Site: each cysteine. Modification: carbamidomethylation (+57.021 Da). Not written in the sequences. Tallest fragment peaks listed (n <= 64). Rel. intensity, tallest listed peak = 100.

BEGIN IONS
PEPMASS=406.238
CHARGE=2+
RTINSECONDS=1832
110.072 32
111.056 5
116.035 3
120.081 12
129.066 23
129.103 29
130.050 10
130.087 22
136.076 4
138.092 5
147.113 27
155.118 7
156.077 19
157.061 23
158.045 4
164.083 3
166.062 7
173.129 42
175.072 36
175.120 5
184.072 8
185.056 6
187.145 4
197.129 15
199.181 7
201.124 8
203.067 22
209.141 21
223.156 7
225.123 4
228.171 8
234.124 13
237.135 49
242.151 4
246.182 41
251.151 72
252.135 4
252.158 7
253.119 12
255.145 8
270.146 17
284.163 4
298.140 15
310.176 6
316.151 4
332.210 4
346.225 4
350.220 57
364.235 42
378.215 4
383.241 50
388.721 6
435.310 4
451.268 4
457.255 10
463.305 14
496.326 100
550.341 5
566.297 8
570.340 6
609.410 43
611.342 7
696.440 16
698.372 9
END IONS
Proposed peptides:
  N(deam)SILHVK: 0.99
Bonds covered: 6 of 6
Protein: G-protein coupled receptor 161 (GPR161, Q8N6U8)
Location: 446-452
Measured neutral mass: 810.461 Da
Annotation:
m/z 147.113: y1
m/z 246.182: y2
m/z 383.241: y3
m/z 496.326: y4
m/z 609.410: y5
m/z 696.440: y6
m/z 203.067: b2
m/z 316.151: b3
m/z 566.297: b5
m/z 129.103: y1-H2O
m/z 130.087: y1-NH3
m/z 228.171: y2-H2O
m/z 185.056: b2-H2O
m/z 298.140: b3-H2O
m/z 175.072: a2
m/z 350.220: LHV internal
m/z 364.235: ILH internal
m/z 451.268: SILH internal
m/z 463.305: ILHV internal
m/z 110.072: Imm-H

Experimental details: organism=Homo sapiens. The protein sample was treated with trypsin for digestion. How were the ions fragmented? By HCD.